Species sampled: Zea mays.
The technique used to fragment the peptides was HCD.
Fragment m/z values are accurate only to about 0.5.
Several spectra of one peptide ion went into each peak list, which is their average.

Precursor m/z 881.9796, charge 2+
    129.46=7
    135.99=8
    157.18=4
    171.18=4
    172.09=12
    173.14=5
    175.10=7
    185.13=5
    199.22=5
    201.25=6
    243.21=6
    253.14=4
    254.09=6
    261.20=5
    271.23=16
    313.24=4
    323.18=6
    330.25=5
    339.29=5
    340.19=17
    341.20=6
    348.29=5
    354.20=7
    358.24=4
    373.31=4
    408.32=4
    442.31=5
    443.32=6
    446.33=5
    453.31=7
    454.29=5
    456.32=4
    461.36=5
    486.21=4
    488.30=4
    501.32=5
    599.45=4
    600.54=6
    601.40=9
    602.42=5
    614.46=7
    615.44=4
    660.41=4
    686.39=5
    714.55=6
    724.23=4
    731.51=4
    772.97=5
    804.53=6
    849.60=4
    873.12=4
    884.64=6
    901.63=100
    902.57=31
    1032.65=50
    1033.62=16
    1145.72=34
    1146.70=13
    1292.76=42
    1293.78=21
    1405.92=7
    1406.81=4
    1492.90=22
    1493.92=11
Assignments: 175.10 is y(1), 446.33 is y(4), 660.41 is y(6), 804.53 is y(8), 901.63 is y(9), 1032.65 is y(10), 1145.72 is y(11), 1292.76 is y(12), 1405.92 is y(13), 1492.90 is y(14), 172.09 is b(2), 271.23 is b(3), 358.24 is b(4), 731.51 is b(7), 157.18 is y(1)-H2O, 884.64 is y(9)-NH3, 253.14 is b(3)-H2O, 340.19 is b(4)-H2O, 453.31 is b(5)-H2O, 601.40 is b(6)-NH3, 714.55 is b(7)-NH3, 243.21 is a(3), 330.25 is a(4), 443.32 is a(5), 873.12 is precursor-H2O++, 902.57 is y(9) isotope, 1033.62 is y(10) isotope, 1146.70 is y(11) isotope, 1293.78 is y(12) isotope, 1406.81 is y(13) isotope, 1493.92 is y(14) isotope
Possible peptides:
1. NGVSIFLMPSGTIGTLR (confident)
Modifications: none; Bonds covered: 11 of 16; Order not shown by the fragments: N1-G2, S10-G11, T12-I13, G14-L16